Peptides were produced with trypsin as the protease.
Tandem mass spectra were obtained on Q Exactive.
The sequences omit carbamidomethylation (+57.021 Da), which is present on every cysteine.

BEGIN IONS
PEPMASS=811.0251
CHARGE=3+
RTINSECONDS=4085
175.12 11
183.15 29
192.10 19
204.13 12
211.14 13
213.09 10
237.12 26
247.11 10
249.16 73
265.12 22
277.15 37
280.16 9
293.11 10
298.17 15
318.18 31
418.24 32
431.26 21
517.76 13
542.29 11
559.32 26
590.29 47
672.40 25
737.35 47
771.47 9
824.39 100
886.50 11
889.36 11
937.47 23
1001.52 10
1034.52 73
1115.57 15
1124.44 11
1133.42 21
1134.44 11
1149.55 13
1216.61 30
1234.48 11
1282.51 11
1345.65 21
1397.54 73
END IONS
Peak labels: 175.12 is y1+ +R; 418.24 is y4+ +TAA; 590.29 is y6+ +GD; 737.35 is y7+ +F; 824.39 is y8+ +S; 937.47 is y9+ +L; 1034.52 is y10+ +P; 517.76 is y10++; 1149.55 is y11+ +D; 265.12 is b2+ +YT; 1124.44 is b9+; 1282.51 is b11+ +SA; 1397.54 is b12+ +D; 247.11 is b2-H2O+; 237.12 is a2+; 183.15 is int PL-CO; 211.14 is int PL; 213.09 is int DP; 280.16 is int PLS-H2O; 298.17 is int PLS
Candidates, best first:
  YTEDDRESQSADPLSFGDTAAR (confidence 90%)
Modified residues: none | Molecular formula: C100H151N29O42 | Theoretical neutral mass: 2430.0571 Da | Bond coverage: 10 of 21